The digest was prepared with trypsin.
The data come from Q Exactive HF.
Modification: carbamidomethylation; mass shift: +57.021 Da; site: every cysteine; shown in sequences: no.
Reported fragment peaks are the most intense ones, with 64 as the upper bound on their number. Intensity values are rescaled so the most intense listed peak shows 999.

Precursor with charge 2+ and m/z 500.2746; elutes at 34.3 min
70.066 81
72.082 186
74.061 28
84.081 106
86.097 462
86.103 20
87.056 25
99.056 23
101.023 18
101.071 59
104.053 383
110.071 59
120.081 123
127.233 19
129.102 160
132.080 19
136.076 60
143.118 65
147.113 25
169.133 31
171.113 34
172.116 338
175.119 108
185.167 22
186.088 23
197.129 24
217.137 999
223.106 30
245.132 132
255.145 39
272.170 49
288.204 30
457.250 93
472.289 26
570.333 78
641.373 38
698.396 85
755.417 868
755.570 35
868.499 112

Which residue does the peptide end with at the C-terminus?
R (arginine).

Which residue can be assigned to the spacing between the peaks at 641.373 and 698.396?
The gap comes to 57.023. The residue that fits is glycine (G), residue mass 57.021.

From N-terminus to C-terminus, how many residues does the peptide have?
Length: 10 residues.

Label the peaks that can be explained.
70.066 P immonium | 86.097 L/I immonium | 87.056 N immonium | 104.053 M immonium | 143.118 internal LG-CO | 171.113 internal LG | 175.119 y1 | 186.088 internal NA | 217.137 a2 | 245.132 b2 | 255.145 y2-NH3 | 272.170 y2 | 457.250 y4 | 570.333 y5 | 641.373 y6 | 698.396 y7 | 755.417 y8 | 868.499 y9

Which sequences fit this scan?
MLGGALNAPR
Confidence in the match: confident, 99%

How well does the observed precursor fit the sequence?
Using the theoretical m/z of 500.2738, one obtains an error of +1.5 ppm.

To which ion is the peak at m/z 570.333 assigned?
m/z 570.333 is labelled y5, which refers to the last 5 residues (LNAPR), charge 1+.